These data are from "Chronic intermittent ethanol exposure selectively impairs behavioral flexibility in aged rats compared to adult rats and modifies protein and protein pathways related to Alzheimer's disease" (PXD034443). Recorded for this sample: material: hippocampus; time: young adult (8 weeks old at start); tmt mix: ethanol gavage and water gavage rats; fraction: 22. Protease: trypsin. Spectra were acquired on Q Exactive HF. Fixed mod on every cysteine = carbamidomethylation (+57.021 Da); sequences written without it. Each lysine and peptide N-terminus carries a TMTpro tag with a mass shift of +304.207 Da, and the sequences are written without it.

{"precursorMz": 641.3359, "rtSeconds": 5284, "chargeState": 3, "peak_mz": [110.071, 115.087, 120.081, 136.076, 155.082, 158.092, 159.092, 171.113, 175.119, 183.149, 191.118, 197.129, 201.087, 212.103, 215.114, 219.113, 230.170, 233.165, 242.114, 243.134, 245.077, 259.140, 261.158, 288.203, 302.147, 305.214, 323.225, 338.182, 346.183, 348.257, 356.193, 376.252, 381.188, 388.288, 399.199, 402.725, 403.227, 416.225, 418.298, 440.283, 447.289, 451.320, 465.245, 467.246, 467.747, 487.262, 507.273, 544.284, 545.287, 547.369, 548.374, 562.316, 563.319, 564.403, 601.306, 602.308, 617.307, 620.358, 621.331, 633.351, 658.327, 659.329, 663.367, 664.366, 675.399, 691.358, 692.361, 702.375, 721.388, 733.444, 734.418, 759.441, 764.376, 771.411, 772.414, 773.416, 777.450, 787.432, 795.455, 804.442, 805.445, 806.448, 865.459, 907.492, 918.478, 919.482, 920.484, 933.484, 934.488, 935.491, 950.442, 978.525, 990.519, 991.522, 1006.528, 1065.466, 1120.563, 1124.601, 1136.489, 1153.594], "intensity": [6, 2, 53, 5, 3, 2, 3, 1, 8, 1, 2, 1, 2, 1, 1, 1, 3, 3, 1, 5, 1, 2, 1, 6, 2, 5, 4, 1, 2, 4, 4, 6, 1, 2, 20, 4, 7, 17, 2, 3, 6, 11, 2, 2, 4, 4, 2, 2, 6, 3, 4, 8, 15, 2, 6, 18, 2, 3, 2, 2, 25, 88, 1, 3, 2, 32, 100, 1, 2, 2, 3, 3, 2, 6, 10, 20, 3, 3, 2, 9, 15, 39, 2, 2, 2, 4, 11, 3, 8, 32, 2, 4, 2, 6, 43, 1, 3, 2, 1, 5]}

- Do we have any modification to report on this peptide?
  No reportable modification.

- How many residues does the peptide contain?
  The peptide is 17 residues long.

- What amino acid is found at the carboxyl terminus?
  Residue: arginine (R).

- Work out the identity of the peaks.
  120.08 = Imm-F, 691.36 = b4, 658.33 = y8, 399.20 = y4-NH3, 416.23 = y4, 804.44 = b5, 175.12 = y1, 562.32 = b3, 601.31 = y7, 447.29 = b2, 771.41 = y9, 376.25 = b1, 305.21 = cleaved tag, 348.26 = a1, 487.26 = y5, 933.48 = b6, 544.28 = y6, 158.09 = y1-NH3, 302.15 = y3-NH3, 918.48 = y10, 242.11 = int. PGS, 663.37 = a4

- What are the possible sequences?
  AADELEAFLGGGAPGSR, very high

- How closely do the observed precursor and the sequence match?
  Expected m/z 641.3361; deviation -0.4 ppm.

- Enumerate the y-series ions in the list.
  y1, y4, y5, y6, y7, y8, y9 and y10.

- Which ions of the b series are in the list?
  b1, b2, b3, b4, b5 and b6.